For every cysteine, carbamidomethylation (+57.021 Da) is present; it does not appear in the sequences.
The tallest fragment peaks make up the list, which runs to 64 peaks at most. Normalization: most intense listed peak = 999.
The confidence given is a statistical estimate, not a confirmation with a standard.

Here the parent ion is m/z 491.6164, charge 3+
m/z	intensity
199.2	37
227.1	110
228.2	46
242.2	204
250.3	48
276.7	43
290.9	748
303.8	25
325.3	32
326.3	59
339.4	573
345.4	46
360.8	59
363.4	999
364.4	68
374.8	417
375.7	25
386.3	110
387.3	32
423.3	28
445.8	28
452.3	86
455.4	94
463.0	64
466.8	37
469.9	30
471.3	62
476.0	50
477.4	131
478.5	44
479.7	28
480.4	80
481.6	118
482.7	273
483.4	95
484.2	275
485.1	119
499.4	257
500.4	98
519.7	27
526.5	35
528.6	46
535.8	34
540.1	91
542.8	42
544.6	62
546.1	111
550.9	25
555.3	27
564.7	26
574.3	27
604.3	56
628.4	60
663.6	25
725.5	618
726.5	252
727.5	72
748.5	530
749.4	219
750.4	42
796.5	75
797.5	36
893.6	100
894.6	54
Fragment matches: y4 = 499.4, y5 = 628.4, y6 = 725.5, y7 = 796.5, y8 = 893.6, y10++ = 544.6, b4 = 386.3, b5 = 483.4, b5++ = 242.2, b6++ = 290.9, b7++ = 339.4, b8 = 748.5, b8++ = 374.8, b9++ = 423.3, b2-NH3 = 227.1, y10+++ or y6++ = 363.4, b4 isotope = 387.3, y4 isotope = 500.4, y6 isotope = 726.5, b8 isotope = 749.4, y7 isotope = 797.5, y8 isotope = 894.6
Likeliest peptide: SRAAPPPAPEPVKR [highly likely]
Matched intensity: 68%
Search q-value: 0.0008
Source protein: Uncharacterized protein (CHLRE_02g081250v5, A0A2K3E0L8)
Protein positions: 649-662
Residues the ladder does not order: S1-A4, P11-R14

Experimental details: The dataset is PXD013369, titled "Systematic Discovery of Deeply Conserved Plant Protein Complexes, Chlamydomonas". Species: Chlamydomonas reinhardtii. Recorded for this sample: run type: fraction series; strain: UTEX 2337 (cell wall-less); material: whole cells; extract: nuclear extract (CelLytic PN kit); method: size exclusion fractionation (BioSep-SEC-s4000), Orbitrap Fusion; fraction: 34. Proteins were cut into peptides with trypsin. Fragment masses are of low resolution, good to about 0.5 m/z.